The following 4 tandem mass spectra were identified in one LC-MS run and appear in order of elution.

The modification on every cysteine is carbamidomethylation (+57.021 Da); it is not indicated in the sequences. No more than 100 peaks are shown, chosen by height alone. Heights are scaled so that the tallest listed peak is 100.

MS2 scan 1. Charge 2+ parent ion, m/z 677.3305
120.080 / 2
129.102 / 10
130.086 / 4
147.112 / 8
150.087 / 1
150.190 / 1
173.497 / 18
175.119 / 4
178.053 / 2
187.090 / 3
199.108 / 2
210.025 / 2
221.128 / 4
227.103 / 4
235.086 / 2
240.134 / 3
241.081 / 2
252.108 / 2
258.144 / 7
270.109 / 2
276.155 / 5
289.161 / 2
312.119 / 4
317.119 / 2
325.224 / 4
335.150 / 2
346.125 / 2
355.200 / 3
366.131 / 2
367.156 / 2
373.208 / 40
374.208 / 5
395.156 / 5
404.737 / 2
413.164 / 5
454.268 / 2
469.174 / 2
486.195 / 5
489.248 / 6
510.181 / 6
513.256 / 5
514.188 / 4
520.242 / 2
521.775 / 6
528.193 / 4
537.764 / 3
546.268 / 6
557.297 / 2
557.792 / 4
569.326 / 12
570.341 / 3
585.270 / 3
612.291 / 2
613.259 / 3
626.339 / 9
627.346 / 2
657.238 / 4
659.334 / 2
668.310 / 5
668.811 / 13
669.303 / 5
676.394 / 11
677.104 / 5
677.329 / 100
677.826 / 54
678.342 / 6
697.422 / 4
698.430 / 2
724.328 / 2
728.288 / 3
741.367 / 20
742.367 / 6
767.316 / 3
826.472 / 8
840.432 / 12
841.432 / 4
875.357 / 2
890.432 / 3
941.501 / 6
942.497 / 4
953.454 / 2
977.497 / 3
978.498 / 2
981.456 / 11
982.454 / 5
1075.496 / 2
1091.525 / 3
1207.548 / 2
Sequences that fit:
- [Gln->pyro-Glu]-QEATDEKPVPEK - 99%
Mods: cyclisation to pyroglutamate on the N-terminus; Intensity explained: 64%; Source protein: Proliferation marker protein Ki-67 (Mki67, E9PVX6)
Marked peaks: 147.112 is y1; 276.155 is y2; 373.208 is y3; 569.326 is y5; 697.422 is y6; 826.472 is y7; 941.501 is y8; 521.775 is y9++; 557.297 is y10++; 241.081 is b2; 312.119 is b3; 413.164 is b4; 528.193 is b5; 657.238 is b6; 981.456 is b9; 1207.548 is b11; 129.102 is y1-H2O; 130.086 is y1-NH3; 258.144 is y2-H2O; 355.200 is y3-H2O; 454.268 is y4-H2O; 404.737 is y7-H2O++; 513.256 is y9-NH3++; 395.156 is b4-H2O; 510.181 is b5-H2O; 767.316 is b7-H2O; 953.454 is a9; 668.811 is prec-NH3++; 677.329 is prec++; 199.108 is internal PE-CO; 227.103 is internal PE; 325.224 is internal KPV; 346.125 is internal TDE; 374.208 is y3 13C; 677.826 is prec++ 13C; 698.430 is y6 13C; 942.497 is y8 13C; 982.454 is b9 13C
Further peaks fit a co-eluting peptide: MMNHVDLSHNR/2 at m/z 677.31, with 175.119 is y1; 289.161 is y2; 514.188 is b4; 613.259 is b5; 626.339 is y5; 728.288 is b6; 741.367 is y6; 840.432 is y7; 977.497 is y8

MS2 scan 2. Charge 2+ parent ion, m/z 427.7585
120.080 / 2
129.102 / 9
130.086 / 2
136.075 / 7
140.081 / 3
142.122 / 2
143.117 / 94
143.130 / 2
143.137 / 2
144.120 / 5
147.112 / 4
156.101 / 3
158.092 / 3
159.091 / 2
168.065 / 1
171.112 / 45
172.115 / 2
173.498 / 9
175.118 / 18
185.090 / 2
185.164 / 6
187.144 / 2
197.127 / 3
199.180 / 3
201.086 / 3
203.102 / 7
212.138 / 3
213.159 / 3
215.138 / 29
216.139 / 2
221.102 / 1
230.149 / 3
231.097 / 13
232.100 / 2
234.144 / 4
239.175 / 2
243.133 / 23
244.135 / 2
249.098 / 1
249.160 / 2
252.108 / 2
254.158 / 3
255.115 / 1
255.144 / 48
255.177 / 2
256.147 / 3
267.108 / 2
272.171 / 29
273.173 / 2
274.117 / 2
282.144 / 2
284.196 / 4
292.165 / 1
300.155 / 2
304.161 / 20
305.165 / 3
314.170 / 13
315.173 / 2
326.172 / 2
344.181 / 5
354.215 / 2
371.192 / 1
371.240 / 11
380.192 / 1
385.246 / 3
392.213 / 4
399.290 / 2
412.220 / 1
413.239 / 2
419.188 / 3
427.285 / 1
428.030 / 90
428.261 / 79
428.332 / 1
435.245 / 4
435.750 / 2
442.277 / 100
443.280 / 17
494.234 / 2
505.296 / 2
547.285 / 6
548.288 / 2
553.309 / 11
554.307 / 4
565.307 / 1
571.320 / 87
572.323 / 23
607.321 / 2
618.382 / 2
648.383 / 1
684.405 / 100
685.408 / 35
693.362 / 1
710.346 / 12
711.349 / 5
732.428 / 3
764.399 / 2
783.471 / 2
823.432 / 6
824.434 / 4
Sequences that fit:
- AVLEAVPR - 99%
Mods: none; Intensity explained: 66%; Source protein: Alpha-N-acetylglucosaminidase (Naglu, O88325)
Marked peaks: 175.118 is y1; 272.171 is y2; 371.240 is y3; 442.277 is y4; 571.320 is y5; 684.405 is y6; 783.471 is y7; 171.112 is b2; 284.196 is b3; 413.239 is b4; 158.092 is y1-NH3; 255.144 is y2-NH3; 354.215 is y3-NH3; 553.309 is y5-H2O; 143.117 is a2; 385.246 is a4; 185.164 is internal VL-CO; 197.127 is internal VP; 201.086 is internal EA; 213.159 is internal VL; 215.138 is internal LE-CO; 243.133 is internal LE; 282.144 is internal EAV-H2O; 300.155 is internal EAV; 314.170 is internal LEA; 144.120 is a2 13C; 172.115 is b2 13C; 216.139 is internal LE-CO 13C; 244.135 is internal LE 13C; 256.147 is y2-NH3 13C; 273.173 is y2 13C; 315.173 is internal LEA 13C; 443.280 is y4 13C; 572.323 is y5 13C; 685.408 is y6 13C

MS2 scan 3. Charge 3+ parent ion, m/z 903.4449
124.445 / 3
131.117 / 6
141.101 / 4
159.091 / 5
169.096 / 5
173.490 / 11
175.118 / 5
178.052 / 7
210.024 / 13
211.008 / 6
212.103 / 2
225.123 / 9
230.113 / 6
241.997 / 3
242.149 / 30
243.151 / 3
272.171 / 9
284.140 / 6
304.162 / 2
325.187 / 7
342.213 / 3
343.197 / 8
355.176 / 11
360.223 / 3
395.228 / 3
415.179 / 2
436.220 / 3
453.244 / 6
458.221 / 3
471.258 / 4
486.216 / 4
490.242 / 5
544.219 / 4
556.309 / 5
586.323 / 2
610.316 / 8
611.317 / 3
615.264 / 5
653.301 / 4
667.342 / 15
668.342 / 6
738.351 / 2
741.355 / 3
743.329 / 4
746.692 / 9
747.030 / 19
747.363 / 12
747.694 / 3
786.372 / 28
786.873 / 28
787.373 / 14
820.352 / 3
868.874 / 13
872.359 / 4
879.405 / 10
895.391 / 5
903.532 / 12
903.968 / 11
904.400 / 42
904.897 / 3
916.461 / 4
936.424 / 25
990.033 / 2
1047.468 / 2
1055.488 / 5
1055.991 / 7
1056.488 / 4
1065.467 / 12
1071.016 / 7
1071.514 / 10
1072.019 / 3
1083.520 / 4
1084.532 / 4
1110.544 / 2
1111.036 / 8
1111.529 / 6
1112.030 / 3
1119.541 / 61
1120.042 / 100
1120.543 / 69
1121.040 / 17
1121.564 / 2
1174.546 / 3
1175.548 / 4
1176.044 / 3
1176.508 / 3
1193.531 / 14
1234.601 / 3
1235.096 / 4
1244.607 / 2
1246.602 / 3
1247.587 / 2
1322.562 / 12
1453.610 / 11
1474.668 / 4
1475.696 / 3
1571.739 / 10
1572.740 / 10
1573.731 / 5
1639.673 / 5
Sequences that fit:
- LQTQPPSLSGQPPMYSGTLDCFRK - 99%
Mods: only the fixed ones; Intensity explained: 52%; Source protein: Mitochondrial carnitine/acylcarnitine carrier protein (Slc25a20, Q9Z2Z6)
Marked peaks: 610.316 is y4; 1083.520 is y9; 1246.602 is y10; 1474.668 is y12; 1571.739 is y13; 786.372 is y13++; 1071.016 is y19++; 1119.541 is y20++; 242.149 is b2; 343.197 is b3; 471.258 is b4; 490.242 is y8-NH3++; 1110.544 is y20-H2O++; 1111.036 is y20-NH3++; 1174.546 is y21-H2O++; 225.123 is b2-NH3; 325.187 is b3-H2O; 453.244 is b4-H2O; 395.228 is internal PPSL; 243.151 is b2 13C; 611.317 is y4 13C; 786.873 is y13++ 13C; 787.373 is y13++ 13C2; 1071.514 is y19++ 13C; 1072.019 is y19++ 13C2; 1084.532 is y9 13C; 1111.529 is y20-NH3++ 13C; 1112.030 is y20-NH3++ 13C2; 1120.042 is y20++ 13C; 1120.543 is y20++ 13C2; 1121.040 is y20++ 13C3; 1572.740 is y13 13C; 1573.731 is y13 13C2
Further peaks fit a co-eluting peptide: APWMEQEGPEYWER/2 at m/z 904.39, with 169.096 is b2; 175.118 is y1; 304.162 is y2; 355.176 is b3; 486.216 is b4; 615.264 is b5; 653.301 is y4; 872.359 is b7; 879.405 is y6; 936.424 is y7; 1065.467 is y8; 1193.531 is y9; 1322.562 is y10; 1453.610 is y11

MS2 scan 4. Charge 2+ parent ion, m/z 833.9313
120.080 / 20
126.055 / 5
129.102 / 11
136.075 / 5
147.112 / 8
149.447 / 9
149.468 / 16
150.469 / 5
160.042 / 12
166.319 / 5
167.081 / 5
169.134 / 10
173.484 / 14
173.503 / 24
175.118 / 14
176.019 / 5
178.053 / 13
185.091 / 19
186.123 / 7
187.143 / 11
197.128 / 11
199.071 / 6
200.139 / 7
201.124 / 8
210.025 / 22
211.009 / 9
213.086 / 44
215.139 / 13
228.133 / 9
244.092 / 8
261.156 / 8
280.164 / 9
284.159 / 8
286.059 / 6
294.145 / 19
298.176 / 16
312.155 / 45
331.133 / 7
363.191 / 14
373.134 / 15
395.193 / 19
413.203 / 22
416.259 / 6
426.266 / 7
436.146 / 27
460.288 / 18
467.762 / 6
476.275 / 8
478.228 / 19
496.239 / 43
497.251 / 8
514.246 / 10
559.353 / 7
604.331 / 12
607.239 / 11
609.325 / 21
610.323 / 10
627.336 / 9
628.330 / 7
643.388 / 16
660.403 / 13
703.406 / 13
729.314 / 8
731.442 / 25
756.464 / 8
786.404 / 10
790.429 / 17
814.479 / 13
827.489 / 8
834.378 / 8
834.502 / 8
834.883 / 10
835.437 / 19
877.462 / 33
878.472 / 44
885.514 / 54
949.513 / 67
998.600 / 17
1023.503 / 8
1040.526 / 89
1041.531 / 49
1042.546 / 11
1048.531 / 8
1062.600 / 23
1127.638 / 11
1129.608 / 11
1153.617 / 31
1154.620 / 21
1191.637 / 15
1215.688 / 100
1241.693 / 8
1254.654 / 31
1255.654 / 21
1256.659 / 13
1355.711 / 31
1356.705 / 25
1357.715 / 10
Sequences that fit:
- DPVTTIYSSVQLSEK - 99%
Mods: none; Intensity explained: 44%; Source protein: SLAM family member 5 (Cd84, Q18PI6)
Marked peaks: 147.112 is y1; 363.191 is y3; 476.275 is y4; 604.331 is y5; 703.406 is y6; 790.429 is y7; 877.462 is y8; 1040.526 is y9; 1153.617 is y10; 1254.654 is y11; 1355.711 is y12; 213.086 is b2; 312.155 is b3; 413.203 is b4; 514.246 is b5; 627.336 is b6; 129.102 is y1-H2O; 1023.503 is y9-NH3; 294.145 is b3-H2O; 395.193 is b4-H2O; 496.239 is b5-H2O; 609.325 is b6-H2O; 185.091 is a2; 284.159 is a3; 280.164 is internal PVT-H2O; 298.176 is internal PVT; 136.075 is imm. Y; 610.323 is b6-H2O 13C; 1041.531 is y9 13C; 1154.620 is y10 13C; 1255.654 is y11 13C; 1256.659 is y11 13C2; 1356.705 is y12 13C; 1357.715 is y12 13C2
Further peaks fit a co-eluting peptide: FSNEEIAM[Oxidation]ATVTALR/2 at m/z 834.92, with 175.118 is y1; 460.288 is y4; 559.353 is y5; 607.239 is b5; 660.403 is y6; 731.442 is y7; 878.472 is y8; 949.513 is y9; 1062.600 is y10; 1191.637 is y11

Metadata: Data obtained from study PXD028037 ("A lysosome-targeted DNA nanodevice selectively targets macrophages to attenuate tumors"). The sample analysed here came from Mus musculus. Digest: trypsin. Instrument: Orbitrap Fusion Lumos (fragmentation by HCD).